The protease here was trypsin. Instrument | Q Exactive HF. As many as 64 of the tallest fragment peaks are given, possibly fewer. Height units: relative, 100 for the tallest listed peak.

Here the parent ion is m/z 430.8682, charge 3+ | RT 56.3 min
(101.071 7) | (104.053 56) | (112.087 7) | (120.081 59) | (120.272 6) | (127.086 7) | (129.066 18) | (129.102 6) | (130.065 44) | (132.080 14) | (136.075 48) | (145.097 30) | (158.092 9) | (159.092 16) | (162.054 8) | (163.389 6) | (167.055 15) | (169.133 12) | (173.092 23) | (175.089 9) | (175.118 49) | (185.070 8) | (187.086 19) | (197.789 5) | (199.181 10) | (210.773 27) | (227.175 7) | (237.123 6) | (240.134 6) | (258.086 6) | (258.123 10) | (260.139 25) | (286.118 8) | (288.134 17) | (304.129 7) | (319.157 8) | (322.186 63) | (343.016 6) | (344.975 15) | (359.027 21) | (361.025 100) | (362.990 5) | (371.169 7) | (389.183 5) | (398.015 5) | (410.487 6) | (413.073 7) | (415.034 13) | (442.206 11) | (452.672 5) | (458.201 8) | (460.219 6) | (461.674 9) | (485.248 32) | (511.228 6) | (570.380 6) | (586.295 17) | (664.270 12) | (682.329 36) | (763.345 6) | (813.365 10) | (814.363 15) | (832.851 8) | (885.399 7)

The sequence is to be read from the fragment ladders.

The precursor's neutral mass is 1289.583 Da, given m/z 430.8682 and charge 3+.

y series (read from the C-terminus; start 19.018, water plus a proton):
y1 175.118: +156.100 = R
y2 322.186: +147.068 = F
y3 485.248: +163.062 = Y
y4 586.295: +101.047 = T
Interval from the last y ion to the full peptide (MH+): 704.30 = a stretch of undetermined residues

For the b series, read from the N-terminus and start from a proton (1.007):
b2 288.134: +287.127 = a gap consistent with M + R, or T + W
b3 389.183: +101.049 = T
b4 460.219: +71.036 = A

Given the precursor mass, the b ion at 460.219 and the y ion at 586.295 break bonds that are 245.08 apart: a gap consistent with M + N

Together the steps give <287.127>TA<245.08>TYFR, with each open stretch written as its mass.

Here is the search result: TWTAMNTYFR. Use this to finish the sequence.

TW accounts for the 287.127 gap (calc. 287.127).
MN accounts for the 245.08 gap (calc. 245.083).
Total: 1289.586 Da calculated, 1289.583 Da from the precursor.

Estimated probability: 99%
Peak identities: 322.186 y2, 120.081 imm. F, 104.053 imm. M, 175.118 y1, 136.075 imm. Y, 682.329 y5-H2O, 485.248 y3, 145.097 int(TA-CO), 260.139 a2, 173.092 int(TA), 288.134 b2, 586.295 y4, 159.092 imm. W, 814.363 y6-NH3, 442.206 b4-H2O, 813.365 y6-H2O, 158.092 y1-NH3, 112.087 imm. R-NH3, 371.169 b3-H2O, 885.399 y7-NH3, 460.219 b4, 389.183 b3